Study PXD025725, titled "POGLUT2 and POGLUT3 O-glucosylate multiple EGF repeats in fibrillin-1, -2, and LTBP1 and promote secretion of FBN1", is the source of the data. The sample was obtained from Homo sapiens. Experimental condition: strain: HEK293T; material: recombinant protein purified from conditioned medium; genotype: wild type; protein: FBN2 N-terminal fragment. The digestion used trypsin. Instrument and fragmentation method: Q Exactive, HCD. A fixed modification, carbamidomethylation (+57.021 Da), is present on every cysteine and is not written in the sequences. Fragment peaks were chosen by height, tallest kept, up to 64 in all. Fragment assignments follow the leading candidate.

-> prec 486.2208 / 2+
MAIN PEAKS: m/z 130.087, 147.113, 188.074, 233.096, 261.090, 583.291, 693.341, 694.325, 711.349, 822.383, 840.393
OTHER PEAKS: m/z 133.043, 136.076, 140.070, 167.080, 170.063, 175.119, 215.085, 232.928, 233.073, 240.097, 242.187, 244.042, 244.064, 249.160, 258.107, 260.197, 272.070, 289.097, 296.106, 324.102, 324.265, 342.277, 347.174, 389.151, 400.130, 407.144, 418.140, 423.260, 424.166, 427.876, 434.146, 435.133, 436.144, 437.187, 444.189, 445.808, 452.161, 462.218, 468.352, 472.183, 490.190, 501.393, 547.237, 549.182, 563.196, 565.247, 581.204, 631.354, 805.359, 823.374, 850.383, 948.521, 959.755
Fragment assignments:
  130.087 y1-NH3
  133.043 immonium C(cam)
  136.076 immonium Y
  147.113 y1
  233.096 a2
  240.097 internal-EQ-H2O
  242.187 y2-H2O
  258.107 internal-EQ
  260.197 y2
  261.090 b2
  289.097 internal-QC
  296.106 internal-CY-CO
  324.102 internal-CY
  389.151 b3
  400.130 internal-EQC-H2O
  418.140 internal-EQC
  423.260 y3
  437.187 internal-CYL
  452.161 internal-QCY
  549.182 b4
  565.247 internal-QCYL
  581.204 internal-EQCY
  583.291 y4
  694.325 y5-NH3
  711.349 y5
  822.383 y6-H2O
  823.374 y6-NH3
  840.393 y6
Possible peptides:
#1 MEQCYLK - very high, 99%
Chemical formula: C41H66N10O13S2
Monoisotopic mass: 970.4252 Da
Order not shown by the fragments: none